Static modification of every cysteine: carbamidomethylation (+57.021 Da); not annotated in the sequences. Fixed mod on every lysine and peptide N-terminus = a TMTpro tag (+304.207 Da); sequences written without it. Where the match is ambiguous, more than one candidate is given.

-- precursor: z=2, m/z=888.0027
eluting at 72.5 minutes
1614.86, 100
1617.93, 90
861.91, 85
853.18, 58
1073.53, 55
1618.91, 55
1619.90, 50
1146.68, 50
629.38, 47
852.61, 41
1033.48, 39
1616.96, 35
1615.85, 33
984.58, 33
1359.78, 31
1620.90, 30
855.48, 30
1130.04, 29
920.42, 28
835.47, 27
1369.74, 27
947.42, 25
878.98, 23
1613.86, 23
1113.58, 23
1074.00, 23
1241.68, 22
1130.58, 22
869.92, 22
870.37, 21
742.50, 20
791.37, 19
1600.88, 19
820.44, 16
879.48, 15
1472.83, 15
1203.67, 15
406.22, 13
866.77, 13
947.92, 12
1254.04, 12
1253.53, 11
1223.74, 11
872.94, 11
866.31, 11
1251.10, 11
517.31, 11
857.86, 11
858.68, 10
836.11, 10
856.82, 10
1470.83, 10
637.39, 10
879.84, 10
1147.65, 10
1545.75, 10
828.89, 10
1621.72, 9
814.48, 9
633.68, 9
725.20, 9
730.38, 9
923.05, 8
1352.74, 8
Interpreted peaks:
* 406.22 = b1
* 517.31 = b2-NH3
* 629.38 = y6
* 742.50 = y7
* 791.37 = b4
* 855.48 = y8
* 878.98 = precursor-H2O^2
* 920.42 = b5
* 984.58 = y9
* 1033.48 = b6
* 1113.58 = y10
* 1146.68 = b7
* 1147.65 = b7 13C
* 1203.67 = b8
* 1241.68 = y11
* 1352.74 = y12-NH3
* 1359.78 = b10
* 1369.74 = y12
* 1472.83 = b11
* 1600.88 = b12
Top hit: TQQEELIGGVLQR
P(correct): 99%
Next best: nothing close
Mass error: -0.1 ppm | Backbone bonds with an ion: 11 of 12 | Precursor neutral mass: 1773.991 Da | Order not shown by the fragments: G9-V10

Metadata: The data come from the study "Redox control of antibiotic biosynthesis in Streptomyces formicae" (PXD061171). Organism(s): Streptomyces formicae. Conditions of this sample: material: whole-cell biomass; medium: SFM agar; time: 5 days growth. The digestion used trypsin. MS/MS on Orbitrap Eclipse, fragmentation by CID. Fragment tolerance: 0.5 m/z.